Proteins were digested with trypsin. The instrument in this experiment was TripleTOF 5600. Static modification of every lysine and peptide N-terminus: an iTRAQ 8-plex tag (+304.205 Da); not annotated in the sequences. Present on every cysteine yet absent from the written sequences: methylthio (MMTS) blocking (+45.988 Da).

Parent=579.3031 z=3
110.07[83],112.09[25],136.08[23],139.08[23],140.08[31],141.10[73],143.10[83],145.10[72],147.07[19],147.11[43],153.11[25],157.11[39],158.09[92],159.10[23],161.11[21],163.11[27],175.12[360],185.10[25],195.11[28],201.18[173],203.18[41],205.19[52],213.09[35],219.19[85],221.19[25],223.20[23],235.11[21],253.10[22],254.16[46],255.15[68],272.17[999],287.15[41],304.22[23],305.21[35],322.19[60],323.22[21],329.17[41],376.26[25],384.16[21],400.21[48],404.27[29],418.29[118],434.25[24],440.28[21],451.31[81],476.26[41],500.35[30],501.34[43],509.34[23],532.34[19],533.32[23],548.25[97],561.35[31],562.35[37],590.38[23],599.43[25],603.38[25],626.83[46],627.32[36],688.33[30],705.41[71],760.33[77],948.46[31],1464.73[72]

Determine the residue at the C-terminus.
Arginine (R).

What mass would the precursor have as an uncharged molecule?
(m/z − 1.00728) × 3 = 1734.887 Da.

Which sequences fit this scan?
LTADFREDPDPR (prob. 98%)

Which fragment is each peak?
175.12 [y_1], 272.17 [y_2], 418.29 [b_1], 590.38 [b_3], 705.41 [b_4], 626.83 [b_8²⁺], 1464.73 [b_10], 157.11 [y_1-H2O], 158.09 [y_1-NH3], 255.15 [y_2-NH3], 185.10 [y_3-H2O²⁺], 501.34 [b_2-H2O], 548.25 [internal DFRE], 112.09 [immonium R-NH3], 305.21 [whole tag]

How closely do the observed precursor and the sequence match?
The expected m/z is 579.3021, making the error +1.8 ppm.